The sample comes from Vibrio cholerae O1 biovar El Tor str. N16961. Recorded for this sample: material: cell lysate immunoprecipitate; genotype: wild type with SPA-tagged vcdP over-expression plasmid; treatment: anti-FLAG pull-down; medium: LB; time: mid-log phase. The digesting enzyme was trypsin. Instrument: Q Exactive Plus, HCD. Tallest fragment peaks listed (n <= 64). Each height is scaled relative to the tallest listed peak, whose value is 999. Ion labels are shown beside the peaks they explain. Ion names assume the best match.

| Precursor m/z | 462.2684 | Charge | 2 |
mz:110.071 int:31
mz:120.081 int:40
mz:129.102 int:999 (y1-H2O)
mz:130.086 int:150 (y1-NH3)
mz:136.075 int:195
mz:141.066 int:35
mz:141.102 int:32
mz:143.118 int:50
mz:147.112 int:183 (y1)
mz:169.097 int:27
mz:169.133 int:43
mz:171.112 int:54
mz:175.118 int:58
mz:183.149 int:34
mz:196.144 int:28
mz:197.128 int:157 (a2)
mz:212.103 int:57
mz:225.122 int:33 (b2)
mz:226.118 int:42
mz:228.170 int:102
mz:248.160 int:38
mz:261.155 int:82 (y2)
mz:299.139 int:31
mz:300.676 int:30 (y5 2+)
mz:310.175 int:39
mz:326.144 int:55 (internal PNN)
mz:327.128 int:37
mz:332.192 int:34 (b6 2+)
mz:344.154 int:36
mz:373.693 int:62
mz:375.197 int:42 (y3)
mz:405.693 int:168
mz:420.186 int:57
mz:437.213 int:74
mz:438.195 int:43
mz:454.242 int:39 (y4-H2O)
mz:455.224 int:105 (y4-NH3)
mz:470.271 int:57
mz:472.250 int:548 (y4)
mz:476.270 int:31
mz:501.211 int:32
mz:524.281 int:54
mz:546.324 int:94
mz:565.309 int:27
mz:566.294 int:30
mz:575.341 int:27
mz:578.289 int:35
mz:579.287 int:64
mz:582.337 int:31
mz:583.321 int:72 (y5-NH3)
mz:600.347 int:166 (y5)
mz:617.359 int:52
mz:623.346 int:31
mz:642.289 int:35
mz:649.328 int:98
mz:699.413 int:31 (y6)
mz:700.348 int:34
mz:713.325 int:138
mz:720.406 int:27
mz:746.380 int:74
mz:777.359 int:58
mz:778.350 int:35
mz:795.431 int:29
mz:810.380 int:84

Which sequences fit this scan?
(-17.03)-QLVKPNNK
Confidence: confident

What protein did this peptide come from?
Ribosomal RNA small subunit methyltransferase A (rsmA, Q9KUS2), residues 99 to 106.

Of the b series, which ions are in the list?
b2 and b6.